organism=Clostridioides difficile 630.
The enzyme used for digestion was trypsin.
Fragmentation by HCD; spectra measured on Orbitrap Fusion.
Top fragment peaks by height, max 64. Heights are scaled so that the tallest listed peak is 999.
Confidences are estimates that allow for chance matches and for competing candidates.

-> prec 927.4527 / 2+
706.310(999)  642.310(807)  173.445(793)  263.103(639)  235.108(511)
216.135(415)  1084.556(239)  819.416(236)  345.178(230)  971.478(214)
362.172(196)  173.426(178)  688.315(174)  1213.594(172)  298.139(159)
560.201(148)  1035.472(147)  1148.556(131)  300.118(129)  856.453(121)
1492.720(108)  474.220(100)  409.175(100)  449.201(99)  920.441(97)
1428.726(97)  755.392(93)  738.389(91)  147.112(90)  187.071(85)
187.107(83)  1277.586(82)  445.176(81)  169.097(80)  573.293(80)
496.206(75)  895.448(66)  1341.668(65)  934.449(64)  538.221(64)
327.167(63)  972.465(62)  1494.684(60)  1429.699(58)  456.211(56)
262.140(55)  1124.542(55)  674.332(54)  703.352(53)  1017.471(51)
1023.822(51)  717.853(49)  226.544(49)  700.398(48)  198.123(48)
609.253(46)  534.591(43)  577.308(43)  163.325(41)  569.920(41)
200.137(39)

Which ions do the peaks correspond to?
y1 (147.11), y2 (262.14), y3 (409.18), y4 (538.22), y5 (609.25), y6 (706.31), y8 (920.44), y9 (1035.47), y10 (1148.56), y11 (1277.59), y12++ (703.35), y13 (1492.72), b2 (263.10), b3 (362.17), b4 (449.20), b5 (577.31), b7 (819.42), b8 (934.45), y3-CH4SO (345.18), y4-CH4SO (474.22), y6-CH4SO (642.31), y7-CH4SO (755.39), y10-CH4SO (1084.56), y11-CH4SO (1213.59), y13-CH4SO (1428.73), b9-H2O (1017.47), a2 (235.11), parent-CH4SO++ (895.45), int PA (169.10), int VS (187.11), int SK-H2O (198.12), int SK (216.14), int PAE (298.14), int PAEM[Oxidation] (445.18), int PAEM[Oxidation]D (560.20)

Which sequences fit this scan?
DFVSKELDTLPAEM[Oxidation]DK
ID confidence: strong
Other contenders: n/a